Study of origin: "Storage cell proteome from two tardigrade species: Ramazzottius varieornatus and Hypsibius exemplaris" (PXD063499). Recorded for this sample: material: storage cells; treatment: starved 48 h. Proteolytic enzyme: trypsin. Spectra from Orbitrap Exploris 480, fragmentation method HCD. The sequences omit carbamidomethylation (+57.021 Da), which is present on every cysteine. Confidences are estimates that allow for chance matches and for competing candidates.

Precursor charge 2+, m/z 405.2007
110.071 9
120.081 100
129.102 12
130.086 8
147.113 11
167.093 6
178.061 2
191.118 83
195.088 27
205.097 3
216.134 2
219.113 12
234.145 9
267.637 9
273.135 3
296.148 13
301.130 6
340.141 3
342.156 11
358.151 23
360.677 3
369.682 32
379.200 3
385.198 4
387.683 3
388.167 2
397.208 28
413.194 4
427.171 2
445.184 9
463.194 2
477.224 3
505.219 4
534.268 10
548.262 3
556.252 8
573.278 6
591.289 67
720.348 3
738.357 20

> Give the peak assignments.
147.113 y1 +K, 234.145 y2 +S, 397.208 y3 +Y, 534.268 y4 +H, 267.637 y4^2+, 591.289 y5 +G, 296.148 y5^2+, 738.357 y6 +F, 369.682 y6^2+, 219.113 b2 +AF, 413.194 b4 +GH, 129.102 y1-H2O, 130.086 y1-NH3, 216.134 y2-H2O, 379.200 y3-H2O, 573.278 y5-H2O, 720.348 y6-H2O, 360.677 y6-H2O^2+, 191.118 a2, 385.198 a4, 167.093 GH-CO internal, 195.088 GH internal, 205.097 FG internal, 273.135 HY-CO internal, 301.130 HY internal, 342.156 FGH internal, 358.151 GHY internal, 445.184 GHYS internal, 505.219 FGHY internal, 110.071 immonium H, 120.081 immonium F

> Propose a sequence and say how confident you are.
AFGHYSK (very strong, 99%)

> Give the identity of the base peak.
m/z 120.081, ion immonium F, the immonium ion of phenylalanine.

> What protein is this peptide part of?
Vitellogenin (RvY_01073-1, A0A1D1UL42, Ramazzottius varieornatus), residues 783 to 789.